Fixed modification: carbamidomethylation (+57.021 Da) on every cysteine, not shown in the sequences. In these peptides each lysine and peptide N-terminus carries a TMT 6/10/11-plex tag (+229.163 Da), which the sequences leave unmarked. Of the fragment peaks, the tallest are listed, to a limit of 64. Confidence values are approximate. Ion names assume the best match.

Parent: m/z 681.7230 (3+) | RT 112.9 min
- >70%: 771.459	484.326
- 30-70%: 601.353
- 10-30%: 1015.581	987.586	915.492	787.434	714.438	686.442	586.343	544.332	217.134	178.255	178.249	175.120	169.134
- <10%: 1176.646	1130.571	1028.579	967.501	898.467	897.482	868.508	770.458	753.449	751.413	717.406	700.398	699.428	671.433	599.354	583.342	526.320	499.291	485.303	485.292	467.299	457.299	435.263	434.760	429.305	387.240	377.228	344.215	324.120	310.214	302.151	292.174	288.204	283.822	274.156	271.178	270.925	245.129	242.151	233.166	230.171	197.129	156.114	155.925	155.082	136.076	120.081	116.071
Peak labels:
120.081 imm F
155.082 internal GP
169.134 internal PV-CO
175.120 y1
197.129 internal PV
217.134 internal PF-CO
230.171 tag ion
242.151 internal LQ
245.129 internal PF
271.178 y2-NH3
288.204 y2
302.151 internal GPF
310.214 internal PVL
344.215 b1
429.305 a2
457.299 b2
467.299 y4-NH3
484.326 y4
526.320 b3-H2O
544.332 b3
583.342 b4-H2O
599.354 y5
601.353 b4
686.442 a5
700.398 y6
714.438 b5
753.449 b6-H2O
771.459 b6
787.434 y7
868.508 b7
897.482 y8-H2O
898.467 y8-NH3
915.492 y8
987.586 a8
1015.581 b8
1028.579 y9
Sequence: NLSGLGPFLQSTDPVLR, almost certain
PTMs: only the fixed ones
Theoretical neutral mass: 2042.1363 Da
Error: +5.3 ppm
Explained intensity: 80%
Bonds covered: 15 of 16
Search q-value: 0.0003
Protein: Oligoendopeptidase, M3 family (Dhaf_2943, B8FYP3)
Residues: 158-174
Taxon: Desulfitobacterium hafniense
Observed mass: 2042.147 Da
Residues the ladder does not order: P14-V15

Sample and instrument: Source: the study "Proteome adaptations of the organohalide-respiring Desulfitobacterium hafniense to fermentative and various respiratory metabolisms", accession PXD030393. The biological material was derived from Desulfitobacterium hafniense DCB-2. Recorded for this sample: strain: DCB-2; material: cells; extract: OFF-Gel peptide fraction; fraction: 05. Protein cleavage by trypsin. Acquisition details: instrument Orbitrap Fusion Lumos, fragmentation HCD.